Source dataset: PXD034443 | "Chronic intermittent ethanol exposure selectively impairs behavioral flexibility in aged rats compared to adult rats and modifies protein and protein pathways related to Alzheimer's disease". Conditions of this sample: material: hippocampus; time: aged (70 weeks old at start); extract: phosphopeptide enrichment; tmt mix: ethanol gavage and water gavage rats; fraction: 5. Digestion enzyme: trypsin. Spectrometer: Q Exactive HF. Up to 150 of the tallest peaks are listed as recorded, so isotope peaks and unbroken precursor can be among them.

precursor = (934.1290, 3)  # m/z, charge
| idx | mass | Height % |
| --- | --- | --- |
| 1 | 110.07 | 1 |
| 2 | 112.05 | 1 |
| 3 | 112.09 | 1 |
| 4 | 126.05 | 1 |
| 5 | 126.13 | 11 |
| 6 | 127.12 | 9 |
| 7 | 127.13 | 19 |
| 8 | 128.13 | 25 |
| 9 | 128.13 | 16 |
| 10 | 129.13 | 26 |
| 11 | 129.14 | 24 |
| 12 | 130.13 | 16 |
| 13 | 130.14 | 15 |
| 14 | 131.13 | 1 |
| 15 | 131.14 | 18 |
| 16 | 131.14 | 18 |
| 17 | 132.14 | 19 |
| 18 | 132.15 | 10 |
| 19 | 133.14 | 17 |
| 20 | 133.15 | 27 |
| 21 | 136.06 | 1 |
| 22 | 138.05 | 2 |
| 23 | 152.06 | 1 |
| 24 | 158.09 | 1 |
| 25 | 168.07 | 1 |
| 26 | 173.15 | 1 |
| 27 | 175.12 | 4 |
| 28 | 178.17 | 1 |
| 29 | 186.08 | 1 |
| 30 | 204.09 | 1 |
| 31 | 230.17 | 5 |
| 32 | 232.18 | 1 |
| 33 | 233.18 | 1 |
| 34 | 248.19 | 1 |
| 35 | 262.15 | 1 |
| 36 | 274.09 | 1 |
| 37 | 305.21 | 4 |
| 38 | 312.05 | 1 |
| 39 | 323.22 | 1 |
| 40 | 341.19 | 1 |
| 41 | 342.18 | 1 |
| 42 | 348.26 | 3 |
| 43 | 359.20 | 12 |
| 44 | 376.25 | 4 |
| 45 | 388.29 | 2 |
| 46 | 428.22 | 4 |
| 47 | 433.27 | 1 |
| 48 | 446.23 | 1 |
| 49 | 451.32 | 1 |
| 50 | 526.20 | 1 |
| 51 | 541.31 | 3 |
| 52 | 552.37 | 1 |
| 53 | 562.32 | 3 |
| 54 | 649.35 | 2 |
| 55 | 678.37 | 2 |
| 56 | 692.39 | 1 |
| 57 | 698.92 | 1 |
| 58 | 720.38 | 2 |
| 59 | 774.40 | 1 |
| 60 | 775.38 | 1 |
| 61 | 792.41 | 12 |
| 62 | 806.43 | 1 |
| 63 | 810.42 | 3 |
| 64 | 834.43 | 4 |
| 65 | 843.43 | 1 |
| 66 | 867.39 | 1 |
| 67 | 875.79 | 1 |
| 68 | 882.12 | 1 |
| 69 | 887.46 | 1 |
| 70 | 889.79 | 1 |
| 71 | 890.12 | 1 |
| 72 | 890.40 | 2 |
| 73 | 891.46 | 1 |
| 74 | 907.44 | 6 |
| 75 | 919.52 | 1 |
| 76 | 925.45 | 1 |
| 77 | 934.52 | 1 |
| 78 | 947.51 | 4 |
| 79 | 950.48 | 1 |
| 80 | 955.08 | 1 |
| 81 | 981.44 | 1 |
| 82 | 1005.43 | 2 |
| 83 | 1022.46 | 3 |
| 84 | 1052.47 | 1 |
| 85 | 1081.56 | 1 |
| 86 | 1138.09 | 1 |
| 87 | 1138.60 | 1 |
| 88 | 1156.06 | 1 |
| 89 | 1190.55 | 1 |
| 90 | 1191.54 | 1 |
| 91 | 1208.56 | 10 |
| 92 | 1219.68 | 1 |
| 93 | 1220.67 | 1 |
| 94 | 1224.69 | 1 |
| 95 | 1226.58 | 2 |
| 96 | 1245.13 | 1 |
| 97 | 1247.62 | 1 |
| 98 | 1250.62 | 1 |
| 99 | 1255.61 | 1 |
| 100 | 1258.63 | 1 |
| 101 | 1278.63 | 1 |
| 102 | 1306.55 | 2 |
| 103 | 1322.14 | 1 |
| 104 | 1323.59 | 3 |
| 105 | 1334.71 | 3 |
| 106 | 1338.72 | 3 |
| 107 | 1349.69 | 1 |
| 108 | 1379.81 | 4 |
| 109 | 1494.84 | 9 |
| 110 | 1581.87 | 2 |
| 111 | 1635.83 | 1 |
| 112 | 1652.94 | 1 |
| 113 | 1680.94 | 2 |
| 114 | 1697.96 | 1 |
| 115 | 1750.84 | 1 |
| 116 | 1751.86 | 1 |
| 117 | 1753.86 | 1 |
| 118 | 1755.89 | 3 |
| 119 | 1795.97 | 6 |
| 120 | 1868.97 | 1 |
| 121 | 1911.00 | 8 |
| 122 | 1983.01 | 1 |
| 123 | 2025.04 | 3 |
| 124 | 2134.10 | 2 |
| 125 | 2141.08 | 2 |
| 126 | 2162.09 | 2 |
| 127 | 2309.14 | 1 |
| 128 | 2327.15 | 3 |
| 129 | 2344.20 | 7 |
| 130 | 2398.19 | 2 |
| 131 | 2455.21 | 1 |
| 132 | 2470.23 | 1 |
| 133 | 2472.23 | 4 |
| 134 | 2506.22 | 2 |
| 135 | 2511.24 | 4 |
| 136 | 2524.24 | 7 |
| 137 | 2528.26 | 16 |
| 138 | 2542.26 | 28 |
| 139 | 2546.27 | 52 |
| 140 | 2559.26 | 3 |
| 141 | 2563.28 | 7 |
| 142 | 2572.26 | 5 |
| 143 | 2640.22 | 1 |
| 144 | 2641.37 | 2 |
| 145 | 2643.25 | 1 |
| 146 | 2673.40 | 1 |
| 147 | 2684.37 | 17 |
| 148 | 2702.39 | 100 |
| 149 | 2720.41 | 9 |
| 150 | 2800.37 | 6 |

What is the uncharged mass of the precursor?
Using (m/z − 1.00728) × 3, the mass is 2799.365 Da.

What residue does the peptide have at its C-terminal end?
R, arginine.

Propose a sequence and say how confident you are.
[TMTpro]-AGESANIK[TMTpro]DSVDDNHLS[Phospho]PSR
Conf.: very high

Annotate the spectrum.
110.07 imm H; 112.09 imm R-17; 126.13 reporter; 127.12 reporter; 127.13 reporter; 128.13 reporter; 128.13 reporter; 129.13 reporter; 129.14 reporter; 130.13 reporter; 130.14 reporter; 131.13 reporter; 131.14 reporter; 131.14 reporter; 132.14 reporter; 132.15 reporter; 133.14 reporter; 133.15 reporter; 158.09 y1-17; 175.12 y1; 262.15 y2; 305.21 cleaved tag; 341.19 y3-18; 342.18 y3-17; 348.26 a1; 359.20 y3; 376.25 b1; 428.22 y4-98; 433.27 b2; 526.20 y4; 541.31 y5-98; 562.32 b3; 649.35 b4; 678.37 y6-98; 692.39 a5; 720.38 b5; 792.41 y7-98; 806.43 a6; 834.43 b6; 907.44 y8-98; 919.52 a7; 947.51 b7; 1022.46 y9-98; 1081.56 b15(2+); 1138.09 b16(2+); 1208.56 y11-98; 1306.55 y11; 1323.59 y12-98; 1379.81 b8; 1494.84 b9; 1581.87 b10; 1652.94 a11; 1680.94 b11; 1755.89 y13-98; 1795.97 b12; 1868.97 y14-98; 1911.00 b13; 1983.01 y15-98; 2025.04 b14; 2134.10 a15; 2141.08 y17-98; 2162.09 b15; 2327.15 y19-98; 2344.20 b17-98; 2800.37 prec

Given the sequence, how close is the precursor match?
Referenced to the computed m/z of 934.1301, the error is -1.2 ppm.

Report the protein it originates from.
Potassium voltage-gated channel subfamily B member 2 (Kcnb2, Q63099), residues 472 to 491.

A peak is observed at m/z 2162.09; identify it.
m/z 2162.09 is b15: the first 15 residues (AGESANIKDSVDDNH), charge 1+.

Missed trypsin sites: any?
1 missed: after K8.